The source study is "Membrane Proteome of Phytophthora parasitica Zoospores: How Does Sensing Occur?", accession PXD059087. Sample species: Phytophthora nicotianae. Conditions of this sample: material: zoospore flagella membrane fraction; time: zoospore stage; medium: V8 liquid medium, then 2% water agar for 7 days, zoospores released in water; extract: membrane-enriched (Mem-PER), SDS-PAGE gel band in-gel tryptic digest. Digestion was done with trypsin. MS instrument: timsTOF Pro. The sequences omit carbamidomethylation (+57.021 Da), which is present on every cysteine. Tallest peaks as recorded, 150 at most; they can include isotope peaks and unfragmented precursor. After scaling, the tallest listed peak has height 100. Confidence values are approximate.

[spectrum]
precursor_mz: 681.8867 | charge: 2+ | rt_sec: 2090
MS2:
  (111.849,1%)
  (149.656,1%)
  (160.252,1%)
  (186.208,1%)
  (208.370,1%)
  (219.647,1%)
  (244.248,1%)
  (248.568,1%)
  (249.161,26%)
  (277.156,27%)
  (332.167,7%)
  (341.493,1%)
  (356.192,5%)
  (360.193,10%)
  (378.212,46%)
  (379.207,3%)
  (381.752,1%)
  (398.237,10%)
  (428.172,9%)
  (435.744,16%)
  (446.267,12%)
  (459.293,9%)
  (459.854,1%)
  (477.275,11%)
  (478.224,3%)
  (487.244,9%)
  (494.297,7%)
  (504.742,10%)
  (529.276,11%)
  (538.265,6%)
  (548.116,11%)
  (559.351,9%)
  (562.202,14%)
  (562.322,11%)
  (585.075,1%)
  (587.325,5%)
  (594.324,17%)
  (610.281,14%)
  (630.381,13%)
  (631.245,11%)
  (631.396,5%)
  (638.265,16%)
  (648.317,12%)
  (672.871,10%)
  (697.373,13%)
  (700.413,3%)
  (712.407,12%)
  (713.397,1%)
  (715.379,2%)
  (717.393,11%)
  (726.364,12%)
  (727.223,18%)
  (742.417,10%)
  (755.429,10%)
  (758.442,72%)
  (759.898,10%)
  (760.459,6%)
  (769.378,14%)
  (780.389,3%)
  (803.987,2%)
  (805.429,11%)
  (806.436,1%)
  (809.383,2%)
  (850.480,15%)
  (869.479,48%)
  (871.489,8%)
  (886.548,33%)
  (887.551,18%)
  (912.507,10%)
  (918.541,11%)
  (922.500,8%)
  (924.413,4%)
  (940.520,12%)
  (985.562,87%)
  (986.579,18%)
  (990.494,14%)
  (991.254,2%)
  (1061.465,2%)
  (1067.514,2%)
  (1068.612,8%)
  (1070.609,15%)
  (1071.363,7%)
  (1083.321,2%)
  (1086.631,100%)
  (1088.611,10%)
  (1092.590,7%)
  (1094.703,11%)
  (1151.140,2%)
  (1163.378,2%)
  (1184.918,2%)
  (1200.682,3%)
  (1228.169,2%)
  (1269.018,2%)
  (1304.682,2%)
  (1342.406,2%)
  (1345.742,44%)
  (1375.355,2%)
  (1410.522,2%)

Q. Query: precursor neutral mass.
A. That works out to 1361.759 Da: (m/z − 1.00728) × 2.

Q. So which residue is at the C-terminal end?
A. That is lysine (K).

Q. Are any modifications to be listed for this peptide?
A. No modification to report.

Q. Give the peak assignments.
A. 446.27 y(4), 559.35 y(5), 630.38 y(6), 758.44 y(7), 985.56 y(9), 1086.63 y(10), 277.16 b(2), 378.21 b(3), 477.28 b(4), 869.48 y(8)-NH3, 1068.61 y(10)-H2O, 360.19 b(3)-H2O, 587.33 b(5)-H2O, 715.38 b(6)-H2O, 249.16 a(2), 672.87 precursor-H2O++

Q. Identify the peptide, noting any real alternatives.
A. YLTVQQALADLK - near certain

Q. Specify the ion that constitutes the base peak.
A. Ion y(10) is the peak at m/z 1086.631: the last 10 residues (TVQQALADLK), charge 1+.

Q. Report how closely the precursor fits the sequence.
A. The computed m/z is 681.8850; the error is therefore +2.5 ppm.